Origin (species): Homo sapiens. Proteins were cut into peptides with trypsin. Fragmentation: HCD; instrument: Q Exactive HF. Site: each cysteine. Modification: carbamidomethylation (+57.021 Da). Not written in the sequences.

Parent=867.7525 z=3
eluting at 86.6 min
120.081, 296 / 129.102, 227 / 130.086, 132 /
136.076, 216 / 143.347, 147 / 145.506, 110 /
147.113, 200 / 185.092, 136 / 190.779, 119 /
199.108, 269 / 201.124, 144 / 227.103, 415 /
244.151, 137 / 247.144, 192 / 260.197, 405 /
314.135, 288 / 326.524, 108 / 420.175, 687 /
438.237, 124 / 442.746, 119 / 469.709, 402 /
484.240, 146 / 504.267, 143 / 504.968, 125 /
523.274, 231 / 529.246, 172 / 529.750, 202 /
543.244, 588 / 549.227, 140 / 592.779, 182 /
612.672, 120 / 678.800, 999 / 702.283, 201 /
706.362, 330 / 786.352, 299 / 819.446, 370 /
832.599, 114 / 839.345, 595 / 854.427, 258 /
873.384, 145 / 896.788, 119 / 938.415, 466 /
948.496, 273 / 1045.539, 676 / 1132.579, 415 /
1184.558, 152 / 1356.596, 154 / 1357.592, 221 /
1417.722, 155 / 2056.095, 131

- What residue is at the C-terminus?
  Lysine, written K.

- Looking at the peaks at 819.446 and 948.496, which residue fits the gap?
  Observed difference: 129.050. Matching residue: glutamate (E). Residue mass: 129.043.

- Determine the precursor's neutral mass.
  The expression (m/z − 1.00728) × 3 evaluates to 2600.236 Da.

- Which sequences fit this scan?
  DTSNHFHVFVGDLSPEITTEDIK
Chance of being right: 0.99

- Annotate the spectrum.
  678.800 → b12(2+)
420.175 → b7(2+)
1045.539 → y9
839.345 → b7
543.244 → b9(2+)
938.415 → b8
227.103 → int(PE)
1132.579 → y10
260.197 → y2
469.709 → b8(2+)
819.446 → y7
706.362 → y6
120.081 → immonium F
314.135 → int(SPE)
948.496 → y8
199.108 → int(PE-28)
523.274 → y9(2+)
129.102 → y1-18
1357.592 → b12 isotope
702.283 → b6
147.113 → y1
247.144 → int(VF)
592.779 → b10(2+)
1356.596 → b12
1184.558 → b10
201.124 → int(LS)
504.267 → y4
185.092 → int(SP)
130.086 → y1-17